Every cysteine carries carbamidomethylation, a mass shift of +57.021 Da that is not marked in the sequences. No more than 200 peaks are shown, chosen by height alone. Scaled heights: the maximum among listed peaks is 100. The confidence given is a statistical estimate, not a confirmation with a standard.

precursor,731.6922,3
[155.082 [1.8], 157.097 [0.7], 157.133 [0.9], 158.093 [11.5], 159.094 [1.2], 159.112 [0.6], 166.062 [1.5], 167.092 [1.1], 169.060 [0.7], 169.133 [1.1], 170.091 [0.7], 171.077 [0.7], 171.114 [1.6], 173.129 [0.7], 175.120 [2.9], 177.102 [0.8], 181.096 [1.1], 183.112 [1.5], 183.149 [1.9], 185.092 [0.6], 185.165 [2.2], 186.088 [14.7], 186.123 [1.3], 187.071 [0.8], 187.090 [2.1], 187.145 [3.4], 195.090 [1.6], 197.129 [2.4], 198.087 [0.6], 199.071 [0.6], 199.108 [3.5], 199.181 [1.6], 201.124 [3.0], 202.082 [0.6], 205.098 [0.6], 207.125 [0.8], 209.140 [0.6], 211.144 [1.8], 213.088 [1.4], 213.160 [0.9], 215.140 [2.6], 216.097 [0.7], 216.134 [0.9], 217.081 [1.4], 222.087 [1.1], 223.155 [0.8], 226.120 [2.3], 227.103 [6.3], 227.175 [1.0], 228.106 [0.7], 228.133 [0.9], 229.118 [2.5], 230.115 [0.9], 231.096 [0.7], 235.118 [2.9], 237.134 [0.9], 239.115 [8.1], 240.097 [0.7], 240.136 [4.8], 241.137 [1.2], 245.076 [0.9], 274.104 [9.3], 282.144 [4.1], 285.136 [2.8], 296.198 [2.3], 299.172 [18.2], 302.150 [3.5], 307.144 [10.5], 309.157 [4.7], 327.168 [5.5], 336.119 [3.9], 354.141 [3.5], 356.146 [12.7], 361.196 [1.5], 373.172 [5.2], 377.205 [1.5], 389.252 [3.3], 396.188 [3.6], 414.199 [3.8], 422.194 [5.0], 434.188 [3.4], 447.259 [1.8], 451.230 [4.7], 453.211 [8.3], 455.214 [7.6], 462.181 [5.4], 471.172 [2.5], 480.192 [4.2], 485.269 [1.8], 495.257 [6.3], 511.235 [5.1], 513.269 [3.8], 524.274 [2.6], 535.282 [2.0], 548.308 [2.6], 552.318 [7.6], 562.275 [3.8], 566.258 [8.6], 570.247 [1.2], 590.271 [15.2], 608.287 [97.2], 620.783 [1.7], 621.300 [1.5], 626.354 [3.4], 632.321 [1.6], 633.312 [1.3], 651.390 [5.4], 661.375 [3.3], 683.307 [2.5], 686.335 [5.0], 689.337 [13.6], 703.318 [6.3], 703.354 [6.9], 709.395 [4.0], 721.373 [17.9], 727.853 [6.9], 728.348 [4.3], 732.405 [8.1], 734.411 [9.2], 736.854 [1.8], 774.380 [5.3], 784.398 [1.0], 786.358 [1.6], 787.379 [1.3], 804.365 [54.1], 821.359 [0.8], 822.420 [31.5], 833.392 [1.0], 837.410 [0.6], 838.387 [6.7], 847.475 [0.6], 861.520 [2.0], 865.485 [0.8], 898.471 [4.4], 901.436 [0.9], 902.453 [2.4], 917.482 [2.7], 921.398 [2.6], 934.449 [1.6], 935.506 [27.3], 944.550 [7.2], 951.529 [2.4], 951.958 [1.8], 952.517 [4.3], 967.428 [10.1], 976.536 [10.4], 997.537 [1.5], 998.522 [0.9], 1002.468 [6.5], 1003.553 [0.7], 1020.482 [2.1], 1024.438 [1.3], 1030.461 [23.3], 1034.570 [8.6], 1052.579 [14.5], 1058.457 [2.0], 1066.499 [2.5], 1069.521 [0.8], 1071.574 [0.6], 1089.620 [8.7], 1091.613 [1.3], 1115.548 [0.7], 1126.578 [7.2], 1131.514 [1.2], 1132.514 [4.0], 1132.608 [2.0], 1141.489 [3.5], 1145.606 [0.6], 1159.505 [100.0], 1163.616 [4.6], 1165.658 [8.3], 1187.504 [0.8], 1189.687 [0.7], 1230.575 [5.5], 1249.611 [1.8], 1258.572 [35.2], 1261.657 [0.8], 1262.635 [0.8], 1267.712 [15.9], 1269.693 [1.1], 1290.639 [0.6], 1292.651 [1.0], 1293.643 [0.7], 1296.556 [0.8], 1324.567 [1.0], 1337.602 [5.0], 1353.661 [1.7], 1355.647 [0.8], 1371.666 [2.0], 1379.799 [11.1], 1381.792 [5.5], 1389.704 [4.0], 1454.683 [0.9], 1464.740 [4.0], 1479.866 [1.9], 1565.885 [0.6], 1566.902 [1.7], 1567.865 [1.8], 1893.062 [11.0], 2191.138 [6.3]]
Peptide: THDVHVDPEEVLTLPGFCK
Conf.: 99%
Calculated mass: 2192.0572 Da
Precursor mass error: -1.1 ppm
Cleavages seen: 15 of 18
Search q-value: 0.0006
Protein match: Exoribonuclease 2 (rnb, A0A7H8UG99)
Taxon: Enterobacter cloacae
Precursor neutral mass: 2192.055 Da
Order not fixed by the main ion series: T1-H2, G16-F17, C18-K19
Identified fragments:
- 1159.505: b10
- 608.287: y5
- 804.365: b7
- 1258.572: b11
- 822.420: y7
- 935.506: y8
- 1030.461: b9
- 721.373: y6
- 590.271: b5
- 689.337: b6
- 356.146: int. PEE
- 307.144: y2
- 1034.570: y9
- 453.211: b4
- 239.115: b2
- 455.214: int. PEEV
- 727.853: b13-H2O^2+
- 1002.468: a9
- 227.103: int. PE
- 1230.575: a11
- 462.181: int. PGFC
- 511.235: y4
- 686.335: b12^2+
- 451.230: int. DVHV
- 1163.616: y10
- 1389.704: y12
- 562.275: a5
- 1141.489: b10-H2O
- 354.141: b3
- 199.108: int. PE-CO
- 302.150: int. PGF
- 187.145: int. LT-CO
- 201.124: int. EV-CO
- 215.140: int. LT
- 229.118: int. EV
- 471.172: int. DPEE
- 197.129: int. LT-H2O
- 185.165: int. VL-CO
- 1371.666: b12
- 183.149: int. LP-CO
- 211.144: int. LP
- 736.854: b13^2+
- 155.082: int. PG
- 1353.661: b12-H2O
- 620.783: b11-H2O^2+
- 786.358: b7-H2O
- 213.088: int. DP
- 1131.514: a10
- 1292.651: y11
- 784.398: b14-H2O^2+
- 213.160: int. VL
- 1454.683: b13-H2O
- 237.134: int. VH
- 177.102: int. GF-CO
- 228.106: int. PE iso1
- 185.092: int. DP-CO
- 1145.606: y10-H2O
- 209.140: int. VH-CO
- 205.098: int. GF

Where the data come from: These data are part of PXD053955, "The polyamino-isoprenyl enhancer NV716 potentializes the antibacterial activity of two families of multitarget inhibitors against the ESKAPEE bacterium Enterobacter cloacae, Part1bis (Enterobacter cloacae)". Sample origin: Enterobacter cloacae. Conditions of this sample: strain: ATCC 23355; material: cell lysate; extract: streptavidin enrichment of click-labelled proteins. Digestion: trypsin. The spectra were recorded on Q Exactive Plus. Processing: isotope clusters collapsed and converted to charge 1; other peaks left as measured.